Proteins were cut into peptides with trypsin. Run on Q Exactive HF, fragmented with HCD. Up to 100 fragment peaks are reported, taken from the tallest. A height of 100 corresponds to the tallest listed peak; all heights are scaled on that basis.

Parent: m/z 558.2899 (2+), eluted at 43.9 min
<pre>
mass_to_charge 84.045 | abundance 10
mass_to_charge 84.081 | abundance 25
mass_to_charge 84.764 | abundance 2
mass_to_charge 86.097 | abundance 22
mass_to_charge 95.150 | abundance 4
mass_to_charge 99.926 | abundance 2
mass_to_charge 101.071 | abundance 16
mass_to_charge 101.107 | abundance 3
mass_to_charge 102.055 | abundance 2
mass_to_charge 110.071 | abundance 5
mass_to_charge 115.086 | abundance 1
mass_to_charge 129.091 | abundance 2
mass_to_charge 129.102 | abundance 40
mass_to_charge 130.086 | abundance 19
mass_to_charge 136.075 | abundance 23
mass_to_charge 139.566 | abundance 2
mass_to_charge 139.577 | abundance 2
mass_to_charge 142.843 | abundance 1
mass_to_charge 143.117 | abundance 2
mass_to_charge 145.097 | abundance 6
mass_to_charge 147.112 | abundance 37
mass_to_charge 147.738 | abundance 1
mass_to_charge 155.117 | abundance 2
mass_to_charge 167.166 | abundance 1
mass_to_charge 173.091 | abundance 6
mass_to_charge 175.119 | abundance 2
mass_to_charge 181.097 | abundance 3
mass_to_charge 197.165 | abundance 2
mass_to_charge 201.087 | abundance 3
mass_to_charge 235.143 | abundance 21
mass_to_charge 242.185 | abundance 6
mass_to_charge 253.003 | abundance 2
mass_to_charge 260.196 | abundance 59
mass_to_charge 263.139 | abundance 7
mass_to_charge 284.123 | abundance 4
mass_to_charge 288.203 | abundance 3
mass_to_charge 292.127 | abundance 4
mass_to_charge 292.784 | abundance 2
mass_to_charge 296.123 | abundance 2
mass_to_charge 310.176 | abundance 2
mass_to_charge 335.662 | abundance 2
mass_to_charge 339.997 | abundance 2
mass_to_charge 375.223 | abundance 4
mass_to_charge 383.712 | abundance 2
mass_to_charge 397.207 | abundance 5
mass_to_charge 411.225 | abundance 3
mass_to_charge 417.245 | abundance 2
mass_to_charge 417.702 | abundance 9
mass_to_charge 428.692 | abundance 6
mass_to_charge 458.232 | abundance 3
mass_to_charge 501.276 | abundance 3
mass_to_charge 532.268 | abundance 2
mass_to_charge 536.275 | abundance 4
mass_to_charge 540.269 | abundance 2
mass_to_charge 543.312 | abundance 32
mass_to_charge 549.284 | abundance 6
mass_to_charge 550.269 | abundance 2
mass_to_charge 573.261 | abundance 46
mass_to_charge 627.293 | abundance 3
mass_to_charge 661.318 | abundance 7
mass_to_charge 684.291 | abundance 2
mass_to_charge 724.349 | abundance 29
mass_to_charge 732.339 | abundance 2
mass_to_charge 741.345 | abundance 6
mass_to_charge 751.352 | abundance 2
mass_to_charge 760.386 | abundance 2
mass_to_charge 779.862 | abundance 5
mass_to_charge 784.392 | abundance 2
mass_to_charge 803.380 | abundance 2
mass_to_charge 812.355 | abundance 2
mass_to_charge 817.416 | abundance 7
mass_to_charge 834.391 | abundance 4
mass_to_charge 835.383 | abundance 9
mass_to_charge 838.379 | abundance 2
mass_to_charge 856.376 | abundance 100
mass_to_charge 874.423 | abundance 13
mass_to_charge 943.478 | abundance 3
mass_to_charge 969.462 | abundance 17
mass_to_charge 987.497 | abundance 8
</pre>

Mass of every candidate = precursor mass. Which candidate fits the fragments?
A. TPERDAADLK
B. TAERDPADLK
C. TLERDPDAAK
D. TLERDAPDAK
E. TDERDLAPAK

Option B: TAERDPADLK. Matching b and y ions: 8 for A, 13 for B, 3 for C, 3 for D and 2 for E.

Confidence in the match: 99%
Marked peaks: imm. E-H2O (84.05), imm. K-NH3 (84.08), imm. L/I (86.10), imm. K (101.11), imm. E (102.06), y_1-H2O (129.10), y_1-NH3 (130.09), a_2 (145.10), y_1 (147.11), b_2 (173.09), int(AE) (201.09), y_2-H2O (242.19), y_2 (260.20), b_3-H2O (284.12), b_6²⁺ (335.66), y_3 (375.22), int(PADL) (397.21), b_8²⁺ (428.69), b_4 (458.23), y_5 (543.31), parent-H2O²⁺ (549.28), b_5 (573.26), b_7 (741.35), b_8 (856.38), y_8 (943.48), b_9 (969.46)